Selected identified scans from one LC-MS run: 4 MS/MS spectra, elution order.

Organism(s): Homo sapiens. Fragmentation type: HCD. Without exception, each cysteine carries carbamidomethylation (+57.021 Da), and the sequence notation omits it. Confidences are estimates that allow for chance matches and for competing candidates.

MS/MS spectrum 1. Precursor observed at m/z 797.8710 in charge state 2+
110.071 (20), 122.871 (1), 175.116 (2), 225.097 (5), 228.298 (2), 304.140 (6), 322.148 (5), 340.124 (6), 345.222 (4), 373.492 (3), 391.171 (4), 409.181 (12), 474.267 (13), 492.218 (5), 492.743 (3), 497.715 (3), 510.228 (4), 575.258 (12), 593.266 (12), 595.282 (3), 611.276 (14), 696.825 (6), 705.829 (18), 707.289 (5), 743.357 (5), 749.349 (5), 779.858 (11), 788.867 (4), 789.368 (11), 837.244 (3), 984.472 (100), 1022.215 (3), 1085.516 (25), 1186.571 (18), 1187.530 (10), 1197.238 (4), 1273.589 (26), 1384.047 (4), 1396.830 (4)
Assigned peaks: 175.116 [y1]; 345.222 [y3]; 474.267 [y4]; 743.357 [y7]; 984.472 [y10]; 492.743 [y10++]; 1085.516 [y11]; 1186.571 [y12]; 1273.589 [y13]; 705.829 [y14++]; 749.349 [y15++]; 322.148 [b3]; 409.181 [b4]; 510.228 [b5]; 611.276 [b6]; 696.825 [y14-H2O++]; 304.140 [b3-H2O]; 391.171 [b4-H2O]; 492.218 [b5-H2O]; 593.266 [b6-H2O]; 788.867 [prec-H2O++]; 789.368 [prec-NH3++]; 225.097 [internal SH]; 110.071 [imm(H)]
Proposed peptide: PSHSTTPSGPGDEVAR 0.99
Formula: C65H103N21O26
Error: -6.8 ppm
Explained intensity: 82%
Bond coverage: 10 of 15
Organism: Homo sapiens

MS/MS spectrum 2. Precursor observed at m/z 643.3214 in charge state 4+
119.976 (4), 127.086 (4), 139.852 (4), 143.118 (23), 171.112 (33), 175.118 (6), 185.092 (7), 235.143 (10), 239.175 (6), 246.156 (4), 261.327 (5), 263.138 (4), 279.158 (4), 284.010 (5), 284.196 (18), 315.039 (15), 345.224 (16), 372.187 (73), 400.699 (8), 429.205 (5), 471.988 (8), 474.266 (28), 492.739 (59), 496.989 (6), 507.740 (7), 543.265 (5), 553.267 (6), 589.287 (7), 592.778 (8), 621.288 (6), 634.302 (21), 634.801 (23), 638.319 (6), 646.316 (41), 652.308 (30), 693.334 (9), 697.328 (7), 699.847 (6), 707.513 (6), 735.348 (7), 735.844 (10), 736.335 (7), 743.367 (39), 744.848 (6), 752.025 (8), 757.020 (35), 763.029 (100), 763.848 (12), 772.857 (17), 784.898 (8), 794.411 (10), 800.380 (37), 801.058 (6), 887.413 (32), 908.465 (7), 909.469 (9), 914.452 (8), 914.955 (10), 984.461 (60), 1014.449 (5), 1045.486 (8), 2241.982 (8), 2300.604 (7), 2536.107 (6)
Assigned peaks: 175.118 [y1]; 246.156 [y2]; 345.224 [y3]; 474.266 [y4]; 589.287 [y5]; 646.316 [y6]; 743.367 [y7]; 372.187 [y7++]; 800.380 [y8]; 400.699 [y8++]; 887.413 [y9]; 984.461 [y10]; 492.739 [y10++]; 543.265 [y11++]; 763.029 [y23+++]; 171.112 [b2]; 284.196 [b3]; 914.452 [b19++]; 697.328 [y14-NH3++]; 784.898 [b16-H2O++]; 143.118 [a2]; 185.092 [internal PS]; 914.955 [b19++ isotope]
Proposed peptide: GLIPTGSGRHPSHSTTPSGPGDEVAR 0.99
Formula: C107H172N36O38
Error: -2.7 ppm
Explained intensity: 63%
Bond coverage: 13 of 25
Organism: Homo sapiens

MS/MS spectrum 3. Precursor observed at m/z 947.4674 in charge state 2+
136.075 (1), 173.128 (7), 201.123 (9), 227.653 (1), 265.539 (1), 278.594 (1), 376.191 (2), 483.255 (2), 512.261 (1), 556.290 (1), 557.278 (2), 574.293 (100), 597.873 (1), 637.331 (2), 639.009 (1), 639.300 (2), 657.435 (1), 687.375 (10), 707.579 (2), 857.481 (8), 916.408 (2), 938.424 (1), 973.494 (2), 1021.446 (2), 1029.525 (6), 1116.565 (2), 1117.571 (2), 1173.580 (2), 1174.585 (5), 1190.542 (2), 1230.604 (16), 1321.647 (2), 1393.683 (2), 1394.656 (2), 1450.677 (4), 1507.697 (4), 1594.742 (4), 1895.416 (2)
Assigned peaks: 376.191 [y4]; 574.293 [y6]; 687.375 [y7]; 857.481 [y9]; 1029.525 [y11]; 1116.565 [y12]; 1173.580 [y13]; 1230.604 [y14]; 1450.677 [y16]; 1507.697 [y17]; 1594.742 [y18]; 201.123 [b2]; 483.255 [b6-H2O]; 173.128 [a2]; 136.075 [imm(Y)]; 1117.571 [y12 isotope]
Proposed peptide: SIVSGGYGGSGDGLIPTGSGR 0.99
Formula: C79H128N24O30
Error: -1.4 ppm
Explained intensity: 83%
Bond coverage: 12 of 20
Organism: Homo sapiens

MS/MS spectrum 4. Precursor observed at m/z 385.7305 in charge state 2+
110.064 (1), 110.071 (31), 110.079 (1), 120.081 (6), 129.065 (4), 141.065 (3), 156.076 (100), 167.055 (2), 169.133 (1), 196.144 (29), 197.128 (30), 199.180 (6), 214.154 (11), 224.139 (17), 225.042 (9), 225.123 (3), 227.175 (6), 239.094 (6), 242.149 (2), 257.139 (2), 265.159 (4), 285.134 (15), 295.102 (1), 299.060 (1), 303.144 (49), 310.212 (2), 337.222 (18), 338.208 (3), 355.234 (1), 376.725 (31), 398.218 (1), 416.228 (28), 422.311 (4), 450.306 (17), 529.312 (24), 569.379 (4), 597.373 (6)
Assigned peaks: 156.076 [y1]; 303.144 [y2]; 416.228 [y3]; 529.312 [y4]; 265.159 [y4++]; 242.149 [b2]; 355.234 [b3]; 285.134 [y2-H2O]; 398.218 [y3-H2O]; 224.139 [b2-H2O]; 225.123 [b2-NH3]; 337.222 [b3-H2O]; 338.208 [b3-NH3]; 450.306 [b4-H2O]; 597.373 [b5-H2O]; 214.154 [a2]; 376.725 [prec-H2O++]; 199.180 [internal LL-CO]; 227.175 [internal LL]; 110.071 [imm(H)]; 120.081 [imm(F)]
Proposed peptide: QLLLFH 0.90
Formula: C38H59N9O8
Error: -2.9 ppm
Explained intensity: 79%
Bond coverage: 4 of 5